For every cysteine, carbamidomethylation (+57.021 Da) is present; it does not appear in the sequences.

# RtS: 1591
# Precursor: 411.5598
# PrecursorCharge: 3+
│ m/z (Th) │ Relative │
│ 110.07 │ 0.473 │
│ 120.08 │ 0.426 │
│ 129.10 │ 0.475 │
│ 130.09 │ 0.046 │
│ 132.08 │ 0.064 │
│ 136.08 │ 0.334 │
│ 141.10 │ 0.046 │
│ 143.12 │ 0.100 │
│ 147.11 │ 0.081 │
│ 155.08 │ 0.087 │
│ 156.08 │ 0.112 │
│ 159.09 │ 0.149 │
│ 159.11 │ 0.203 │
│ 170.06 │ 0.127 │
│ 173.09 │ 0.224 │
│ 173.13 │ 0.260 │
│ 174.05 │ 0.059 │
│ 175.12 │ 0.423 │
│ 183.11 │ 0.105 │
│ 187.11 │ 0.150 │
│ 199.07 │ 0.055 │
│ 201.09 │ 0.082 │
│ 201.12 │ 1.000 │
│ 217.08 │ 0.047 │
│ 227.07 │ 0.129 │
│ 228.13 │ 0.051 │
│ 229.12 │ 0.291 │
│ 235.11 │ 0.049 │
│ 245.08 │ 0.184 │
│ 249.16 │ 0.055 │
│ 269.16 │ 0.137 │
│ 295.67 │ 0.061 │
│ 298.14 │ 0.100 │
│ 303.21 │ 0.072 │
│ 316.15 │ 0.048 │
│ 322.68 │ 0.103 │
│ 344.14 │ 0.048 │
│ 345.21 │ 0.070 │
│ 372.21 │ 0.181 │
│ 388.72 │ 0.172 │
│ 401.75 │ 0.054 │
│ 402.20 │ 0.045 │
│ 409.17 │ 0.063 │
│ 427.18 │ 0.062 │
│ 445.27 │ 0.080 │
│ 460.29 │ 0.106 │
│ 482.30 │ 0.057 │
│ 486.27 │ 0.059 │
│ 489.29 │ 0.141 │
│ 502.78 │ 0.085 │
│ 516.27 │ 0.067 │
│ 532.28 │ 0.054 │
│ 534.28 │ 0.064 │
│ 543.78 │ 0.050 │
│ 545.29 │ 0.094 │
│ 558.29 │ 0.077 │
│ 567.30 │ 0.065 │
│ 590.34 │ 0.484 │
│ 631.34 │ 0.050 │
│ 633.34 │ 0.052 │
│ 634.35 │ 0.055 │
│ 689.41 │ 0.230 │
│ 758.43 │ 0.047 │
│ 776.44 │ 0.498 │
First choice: VEDLSVTWKR [0.99]
Modified residues: none
Formula: C55H89N15O17
Calculated monoisotopic mass: 1231.6561 Da
Precursor mass error: +1.2 ppm
Share of listed intensity explained: 50%
Protein: Protein sidekick-1 (SDK1, Q7Z5N4)
Protein positions: 322-331
Measured neutral mass: 1231.658 Da
Order taken from the database: none
Ions assigned:
ion	m/z
W immonium	159.09
internal-SV-CO	159.11
y1	175.12
internal-SV	187.11
a2	201.12
internal-ED-CO	217.08
internal-ED-H2O	227.07
b2	229.12
internal-ED	245.08
y4++	295.67
y2	303.21
a3	316.15
b3	344.14
y5++	345.21
y6++	388.72
y7++	445.27
y3	489.29
y8++	502.78
y9-H2O++	558.29
y9++	567.30
y4	590.34
y5	689.41
y6-H2O	758.43
y6	776.44

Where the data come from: The sample derives from Homo sapiens. Experimental condition: material: urine; clinical group: healthy; extract: protein fraction (ultrafiltration retentate, digested); fraction: fraction 6; method: LC-MS/MS, Q Exactive. Fragmentation technique: HCD.